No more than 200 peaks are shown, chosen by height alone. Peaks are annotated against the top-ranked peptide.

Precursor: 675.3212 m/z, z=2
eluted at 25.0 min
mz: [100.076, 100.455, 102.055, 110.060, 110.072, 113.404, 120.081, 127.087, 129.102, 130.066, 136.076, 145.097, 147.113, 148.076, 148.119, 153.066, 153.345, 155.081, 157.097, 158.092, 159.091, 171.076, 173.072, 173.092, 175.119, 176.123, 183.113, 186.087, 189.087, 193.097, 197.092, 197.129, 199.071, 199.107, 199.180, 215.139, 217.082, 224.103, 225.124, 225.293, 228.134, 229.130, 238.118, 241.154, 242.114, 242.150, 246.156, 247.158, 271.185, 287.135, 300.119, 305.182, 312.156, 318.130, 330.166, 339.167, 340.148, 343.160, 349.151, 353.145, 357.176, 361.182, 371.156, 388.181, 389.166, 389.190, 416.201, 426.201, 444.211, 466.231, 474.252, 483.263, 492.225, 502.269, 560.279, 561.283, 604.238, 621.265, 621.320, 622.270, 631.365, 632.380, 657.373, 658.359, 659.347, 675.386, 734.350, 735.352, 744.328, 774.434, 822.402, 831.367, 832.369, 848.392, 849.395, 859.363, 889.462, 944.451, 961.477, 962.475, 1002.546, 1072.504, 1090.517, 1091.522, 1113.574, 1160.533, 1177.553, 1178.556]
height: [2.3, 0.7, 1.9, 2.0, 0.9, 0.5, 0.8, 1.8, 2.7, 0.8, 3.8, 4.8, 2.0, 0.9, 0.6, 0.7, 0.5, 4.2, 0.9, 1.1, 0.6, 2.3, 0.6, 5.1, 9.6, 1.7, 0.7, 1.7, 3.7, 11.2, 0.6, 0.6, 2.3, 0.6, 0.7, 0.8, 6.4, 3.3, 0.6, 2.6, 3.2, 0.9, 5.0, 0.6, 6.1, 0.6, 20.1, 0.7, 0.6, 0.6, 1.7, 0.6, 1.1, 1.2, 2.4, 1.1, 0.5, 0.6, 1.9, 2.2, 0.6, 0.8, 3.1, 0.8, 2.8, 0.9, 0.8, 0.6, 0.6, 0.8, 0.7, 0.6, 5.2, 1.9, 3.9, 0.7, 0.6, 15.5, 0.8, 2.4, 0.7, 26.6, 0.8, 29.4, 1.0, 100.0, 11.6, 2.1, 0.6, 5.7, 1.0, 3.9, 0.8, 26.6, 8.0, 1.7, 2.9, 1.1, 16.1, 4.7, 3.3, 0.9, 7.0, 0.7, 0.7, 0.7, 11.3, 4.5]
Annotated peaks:
175.119,y1 +R
246.156,y2 +A
361.182,y3 +D
492.225,y4 +M
621.265,y5 +E
734.350,y6 +L
848.392,y7 +N
961.477,y8 +L
1090.517,y9 +E
1177.553,y10 +S
173.092,b2 +AT
389.166,b4 +SE
158.092,y1-NH3
229.130,y2-NH3
604.238,y5-NH3
831.367,y7-NH3
944.451,y8-NH3
1072.504,y9-H2O
1160.533,y10-NH3
155.081,b2-H2O
242.114,b3-H2O
371.156,b4-H2O
145.097,a2
171.076,internal-TS-H2O
189.087,internal-TS
199.071,internal-SE-H2O
217.082,internal-SE
228.134,internal-LN
300.119,internal-TSE-H2O
312.156,internal-SEL-H2O
318.130,internal-TSE
330.166,internal-SEL
339.167,internal-ELN-H2O
357.176,internal-ELN
444.211,internal-SELN
102.055,imm. E
176.123,y1 isotope
247.158,y2 isotope
622.270,y5 isotope
735.352,y6 isotope
832.369,y7-NH3 isotope
849.395,y7 isotope
962.475,y8 isotope
1091.522,y9 isotope
1178.556,y10 isotope
Top hit: ATSELNLEMDAR - high
Theoretical neutral mass: 1348.6293 Da
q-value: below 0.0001

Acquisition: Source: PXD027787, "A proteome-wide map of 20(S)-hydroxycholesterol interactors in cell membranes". Sample: Mus musculus. Recorded for this sample: strain: NIH3T3; material: cell lysate; extract: biotinylated 20(S)-hydroxycholesterol probe pulldown. Cleaved with trypsin. Precursors were fragmented using HCD.